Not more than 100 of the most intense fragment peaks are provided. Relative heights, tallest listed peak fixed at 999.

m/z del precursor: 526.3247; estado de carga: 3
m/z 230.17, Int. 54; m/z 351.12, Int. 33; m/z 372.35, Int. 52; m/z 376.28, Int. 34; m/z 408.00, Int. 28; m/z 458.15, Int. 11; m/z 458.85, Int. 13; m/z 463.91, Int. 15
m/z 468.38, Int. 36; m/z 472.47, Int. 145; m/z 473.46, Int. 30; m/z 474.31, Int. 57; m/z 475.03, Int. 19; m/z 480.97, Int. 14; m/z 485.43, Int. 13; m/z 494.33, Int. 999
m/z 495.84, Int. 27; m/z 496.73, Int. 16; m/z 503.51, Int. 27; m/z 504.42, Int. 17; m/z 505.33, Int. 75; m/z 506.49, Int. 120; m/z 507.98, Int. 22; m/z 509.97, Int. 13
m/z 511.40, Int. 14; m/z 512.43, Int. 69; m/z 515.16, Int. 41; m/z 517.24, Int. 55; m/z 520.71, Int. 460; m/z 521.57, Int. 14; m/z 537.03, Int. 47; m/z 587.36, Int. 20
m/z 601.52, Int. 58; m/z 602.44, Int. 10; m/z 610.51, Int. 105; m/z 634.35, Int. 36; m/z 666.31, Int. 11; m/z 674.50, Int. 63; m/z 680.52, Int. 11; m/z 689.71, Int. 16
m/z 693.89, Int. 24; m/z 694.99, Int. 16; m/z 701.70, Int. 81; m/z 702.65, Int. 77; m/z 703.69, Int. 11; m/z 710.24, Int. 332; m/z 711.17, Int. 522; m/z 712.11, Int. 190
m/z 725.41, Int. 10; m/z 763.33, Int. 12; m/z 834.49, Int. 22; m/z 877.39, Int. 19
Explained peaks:
376.28: y1
505.33: y2
634.35: y3
834.49: y5
495.84: y6 2+
587.36: b1
372.35: b2 2+
408.00: b3 2+
472.47: b4 2+
537.03: b5 2+
601.52: b6 2+
520.71: prec-H2O 3+
Putative peptide: [TMT6plex]-K[TMT6plex]RAEEEK[TMT6plex]
Posterior probability: 99%
Monoisotopic mass: 1575.9553 Da; Precursor error: -1.9 ppm; Bonds covered: 6 of 6; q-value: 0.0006; From protein: Cysteine--tRNA ligase, cytoplasmic (Cars1, A6HYC6); Residues: 738-744; Measured neutral mass: 1575.952 Da; Stretches of unproven order: none

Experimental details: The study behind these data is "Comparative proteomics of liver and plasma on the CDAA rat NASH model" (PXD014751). Sample organism: Rattus norvegicus. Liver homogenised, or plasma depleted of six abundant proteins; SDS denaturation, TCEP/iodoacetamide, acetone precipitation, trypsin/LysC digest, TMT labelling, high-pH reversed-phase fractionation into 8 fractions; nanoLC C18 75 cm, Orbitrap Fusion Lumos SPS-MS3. Experimental condition: strain: Han Wistar (RjHan:WI); time: 12 weeks on diet; diet: CDAA and CSAA animals mixed in one TMT plex. Digestion was done with trypsin. MS/MS on Orbitrap Fusion Lumos, fragmentation by CID. Fragment m/z values are accurate only to about 0.5.